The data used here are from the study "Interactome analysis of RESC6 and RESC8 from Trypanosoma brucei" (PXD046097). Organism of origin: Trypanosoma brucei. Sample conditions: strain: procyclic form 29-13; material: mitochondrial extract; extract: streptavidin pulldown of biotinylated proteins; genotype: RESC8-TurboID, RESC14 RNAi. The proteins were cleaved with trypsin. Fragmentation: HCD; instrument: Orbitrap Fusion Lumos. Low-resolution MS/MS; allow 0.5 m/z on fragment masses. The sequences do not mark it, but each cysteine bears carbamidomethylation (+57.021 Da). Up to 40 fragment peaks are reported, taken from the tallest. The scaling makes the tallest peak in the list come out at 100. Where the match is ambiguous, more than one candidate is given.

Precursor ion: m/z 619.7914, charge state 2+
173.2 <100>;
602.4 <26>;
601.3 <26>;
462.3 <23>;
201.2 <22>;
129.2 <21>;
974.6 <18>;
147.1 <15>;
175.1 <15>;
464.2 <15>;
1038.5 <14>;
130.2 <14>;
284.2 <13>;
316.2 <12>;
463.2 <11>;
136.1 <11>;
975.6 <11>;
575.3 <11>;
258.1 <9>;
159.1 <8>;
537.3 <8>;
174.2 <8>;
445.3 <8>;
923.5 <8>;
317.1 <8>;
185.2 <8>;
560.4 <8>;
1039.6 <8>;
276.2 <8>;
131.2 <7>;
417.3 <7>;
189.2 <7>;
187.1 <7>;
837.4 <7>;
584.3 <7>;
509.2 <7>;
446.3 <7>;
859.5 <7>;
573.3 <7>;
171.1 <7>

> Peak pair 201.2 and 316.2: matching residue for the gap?
Observed 115.0, residue mass 115.0, matched to aspartate (D).

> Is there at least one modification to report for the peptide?
Yep: oxidation on M6.

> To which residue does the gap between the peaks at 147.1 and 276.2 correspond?
That is a gap of 129.1, so it matches glutamate (E) (residue mass 129.0).

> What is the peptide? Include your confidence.
SLDSNM(ox)IWEK
Chance of being right: 0.99
Alternatives: none

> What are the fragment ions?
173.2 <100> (a2);
602.4 <26> (?);
601.3 <26> (?);
462.3 <23> (y3);
201.2 <22> (b2);
129.2 <21> (y1-H2O);
974.6 <18> (?);
147.1 <15> (y1);
175.1 <15> (?);
464.2 <15> (?);
1038.5 <14> (y8);
130.2 <14> (?);
284.2 <13> (?);
316.2 <12> (b3);
463.2 <11> (?);
136.1 <11> (?);
975.6 <11> (?);
575.3 <11> (y4);
258.1 <9> (y2-H2O);
159.1 <8> (imm(W));
537.3 <8> (?);
174.2 <8> (?);
445.3 <8> (y3-NH3);
923.5 <8> (y7);
317.1 <8> (?);
185.2 <8> (?);
560.4 <8> (?);
1039.6 <8> (y8 iso1);
276.2 <8> (y2);
131.2 <7> (?);
417.3 <7> (?);
189.2 <7> (?);
187.1 <7> (?);
837.4 <7> (?);
584.3 <7> (?);
509.2 <7> (?);
446.3 <7> (?);
859.5 <7> (?);
573.3 <7> (?);
171.1 <7> (?)

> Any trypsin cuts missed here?
There are none.

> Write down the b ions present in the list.
b2 and b3.